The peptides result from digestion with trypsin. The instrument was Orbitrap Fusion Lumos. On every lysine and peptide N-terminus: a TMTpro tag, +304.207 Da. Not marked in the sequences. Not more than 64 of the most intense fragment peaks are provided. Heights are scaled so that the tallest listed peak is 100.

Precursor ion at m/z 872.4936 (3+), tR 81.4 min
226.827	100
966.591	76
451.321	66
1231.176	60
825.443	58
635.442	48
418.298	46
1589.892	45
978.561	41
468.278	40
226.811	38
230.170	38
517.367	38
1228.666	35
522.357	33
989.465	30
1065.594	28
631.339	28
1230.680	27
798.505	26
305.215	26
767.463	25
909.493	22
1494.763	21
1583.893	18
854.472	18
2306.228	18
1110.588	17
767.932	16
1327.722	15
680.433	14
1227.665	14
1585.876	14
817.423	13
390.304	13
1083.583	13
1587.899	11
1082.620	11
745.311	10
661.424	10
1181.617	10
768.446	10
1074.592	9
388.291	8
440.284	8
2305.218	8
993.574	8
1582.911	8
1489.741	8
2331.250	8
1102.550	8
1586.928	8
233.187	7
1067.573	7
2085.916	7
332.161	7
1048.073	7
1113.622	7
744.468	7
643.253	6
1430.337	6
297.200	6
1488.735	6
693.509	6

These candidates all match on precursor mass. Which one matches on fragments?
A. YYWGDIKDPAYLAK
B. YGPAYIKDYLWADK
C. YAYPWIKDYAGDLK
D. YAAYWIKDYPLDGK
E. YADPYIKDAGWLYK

Candidate A.

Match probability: 99%
Annotated peaks:
451.321: y1
522.357: y2
635.442: y3
798.505: y4
966.591: y6
1074.592: y13++
468.278: b1
631.339: b2
817.423: b3
989.465: b5
1102.550: b6
767.932: b7++
825.443: b8++
909.493: b10++
1065.594: y13-H2O++
440.284: a1
332.161: internal PAY
661.424: internal DIK
305.215: whole tag